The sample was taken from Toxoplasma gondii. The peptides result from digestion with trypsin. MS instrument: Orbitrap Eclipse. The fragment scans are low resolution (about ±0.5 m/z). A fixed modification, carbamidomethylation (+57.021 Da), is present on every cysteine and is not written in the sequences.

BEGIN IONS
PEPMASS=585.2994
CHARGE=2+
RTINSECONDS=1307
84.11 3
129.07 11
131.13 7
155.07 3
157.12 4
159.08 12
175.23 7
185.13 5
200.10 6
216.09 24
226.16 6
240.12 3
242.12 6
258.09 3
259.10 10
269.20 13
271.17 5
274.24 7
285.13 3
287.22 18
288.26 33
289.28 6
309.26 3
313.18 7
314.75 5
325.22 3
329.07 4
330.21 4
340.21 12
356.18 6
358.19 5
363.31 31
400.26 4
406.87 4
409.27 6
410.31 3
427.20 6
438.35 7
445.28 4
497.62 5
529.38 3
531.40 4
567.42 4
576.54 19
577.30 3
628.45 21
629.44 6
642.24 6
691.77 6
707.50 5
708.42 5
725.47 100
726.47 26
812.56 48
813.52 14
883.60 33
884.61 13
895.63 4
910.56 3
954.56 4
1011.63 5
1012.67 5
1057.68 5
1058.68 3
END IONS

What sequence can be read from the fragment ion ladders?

Precursor: m/z 585.2994; charge: 2+; neutral mass: 1168.584 Da.

y-ion series, C-terminus onward, starting at 19.018 (water plus a proton):
y1 175.23: +156.21 = R
y2 288.26: +113.03 = L/I
y 531.40: +243.14 = a gap (could be D + K/Q, or E + N, or G + W, or R + S, in either order)
y 628.45: +97.05 = P
y 725.47: +97.02 = P
y 812.56: +87.09 = S
y 883.60: +71.04 = A
y 954.56: +70.96 = A
y 1011.63: +57.07 = G
From the last y ion to the whole peptide (MH+): 157.96 = a gap (could be A + S, or G + T, in either order)

Beginning at a proton (1.007), read the b ions from the N-terminus:
b2 159.08: +158.07 = a gap (could be A + S, or G + T, in either order)
b3 216.09: +57.01 = G
b4 287.22: +71.13 = A
b5 358.19: +70.97 = A
b6 445.28: +87.09 = S

So far the sequence reads <158.07>GAASPP<243.14>LR, with masses in place of the unread parts. Leu and Ile weigh the same, so both are written L.

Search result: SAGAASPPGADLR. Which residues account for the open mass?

SA weighs 158.069, for the gap of 158.07.
GAD weighs 243.086, for the gap of 243.14.
Its calculated mass is 1168.584 Da, and the precursor gives 1168.584.

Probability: 99%
Marked peaks: 131.13: a2, 157.12: y1-H2O, 159.08: b2, 175.23: y1, 216.09: b3, 259.10: a4, 269.20: b4-H2O, 271.17: y2-NH3, 287.22: b4, 288.26: y2, 314.75: y6++, 330.21: a5, 340.21: b5-H2O, 358.19: b5, 363.31: y7++, 406.87: y8++, 427.20: b6-H2O, 445.28: b6, 531.40: y5, 576.54: parent-H2O++, 628.45: y6, 629.44: y6 isotope, 707.50: y7-H2O, 725.47: y7, 726.47: y7 isotope, 812.56: y8, 813.52: y8 isotope, 883.60: y9, 884.61: y9 isotope, 954.56: y10, 1011.63: y11